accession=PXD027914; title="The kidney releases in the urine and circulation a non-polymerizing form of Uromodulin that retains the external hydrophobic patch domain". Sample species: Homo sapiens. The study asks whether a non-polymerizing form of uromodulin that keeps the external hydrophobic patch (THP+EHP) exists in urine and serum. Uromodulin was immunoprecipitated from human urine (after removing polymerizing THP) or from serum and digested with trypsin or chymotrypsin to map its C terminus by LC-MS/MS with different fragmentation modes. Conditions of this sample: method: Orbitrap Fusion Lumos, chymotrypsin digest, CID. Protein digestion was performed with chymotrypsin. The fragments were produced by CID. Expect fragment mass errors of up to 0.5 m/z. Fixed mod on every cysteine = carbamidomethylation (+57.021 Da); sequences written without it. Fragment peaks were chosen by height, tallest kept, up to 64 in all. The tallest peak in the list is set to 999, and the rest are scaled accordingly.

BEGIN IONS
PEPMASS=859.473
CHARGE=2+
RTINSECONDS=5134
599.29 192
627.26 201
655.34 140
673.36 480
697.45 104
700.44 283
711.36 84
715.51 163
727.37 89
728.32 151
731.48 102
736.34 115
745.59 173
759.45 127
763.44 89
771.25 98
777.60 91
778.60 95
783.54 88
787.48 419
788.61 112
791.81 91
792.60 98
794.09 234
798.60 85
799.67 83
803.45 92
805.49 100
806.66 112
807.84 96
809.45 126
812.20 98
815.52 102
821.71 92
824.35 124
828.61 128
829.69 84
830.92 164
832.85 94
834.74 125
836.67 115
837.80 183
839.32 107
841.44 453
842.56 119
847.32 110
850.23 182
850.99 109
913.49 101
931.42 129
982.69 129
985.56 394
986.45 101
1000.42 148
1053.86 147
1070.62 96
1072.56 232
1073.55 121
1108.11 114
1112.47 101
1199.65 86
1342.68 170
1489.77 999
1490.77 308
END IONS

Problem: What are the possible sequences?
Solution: TVTVSSASPTSPKVFPL
Chance of being right: 0.99
Alternative assignments: -

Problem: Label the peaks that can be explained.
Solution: y6 at 700.44 | y15(2+) at 759.45 | y7 at 787.48 | y7 isotope at 788.61 | b10-H2O at 913.49 | b10 at 931.42 | y9 at 985.56 | y9 isotope at 986.45 | b11-H2O at 1000.42 | y10 at 1072.56 | y10 isotope at 1073.55 | b14 at 1342.68 | b15 at 1489.77 | b15 isotope at 1490.77

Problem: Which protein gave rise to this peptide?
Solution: Immunoglobulin alpha-2 heavy chain (P0DOX2), residues 110 to 126.